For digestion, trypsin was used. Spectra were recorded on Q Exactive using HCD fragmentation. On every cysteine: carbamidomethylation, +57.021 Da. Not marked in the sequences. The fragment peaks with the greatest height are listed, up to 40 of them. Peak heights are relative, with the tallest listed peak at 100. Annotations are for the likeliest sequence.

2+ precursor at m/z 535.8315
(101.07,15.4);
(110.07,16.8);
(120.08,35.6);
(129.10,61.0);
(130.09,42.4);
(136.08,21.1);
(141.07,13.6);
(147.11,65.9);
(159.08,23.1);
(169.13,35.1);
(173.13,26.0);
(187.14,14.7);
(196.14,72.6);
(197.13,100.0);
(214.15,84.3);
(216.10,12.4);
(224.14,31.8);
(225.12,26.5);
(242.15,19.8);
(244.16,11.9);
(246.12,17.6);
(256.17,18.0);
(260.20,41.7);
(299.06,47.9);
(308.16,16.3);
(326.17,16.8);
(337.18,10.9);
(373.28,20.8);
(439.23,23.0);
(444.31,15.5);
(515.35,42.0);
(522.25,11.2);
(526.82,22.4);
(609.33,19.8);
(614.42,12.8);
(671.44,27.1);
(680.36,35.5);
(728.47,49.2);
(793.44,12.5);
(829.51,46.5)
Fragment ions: 101.07 a1, 129.10 y1-H2O, 130.09 y1-NH3, 141.07 int(TG-H2O), 147.11 y1, 159.08 int(TG), 214.15 a2, 216.10 int(TGG), 224.14 b2-H2O, 225.12 b2-NH3, 242.15 b2, 256.17 int(AAL), 260.20 y2, 326.17 b3-NH3, 373.28 y3, 439.23 b5-H2O, 444.31 y4, 515.35 y5, 526.82 prec-H2O++, 609.33 b7-H2O, 614.42 y6, 671.44 y7, 680.36 b8-H2O, 728.47 y8, 793.44 b9-H2O, 829.51 y9
Ranked matches:
- QLTGGVAALLK 0.99
Precursor error: -1.0 ppm | Matched intensity: 65% | Bond coverage: 9 of 10 | Observed mass: 1069.648 Da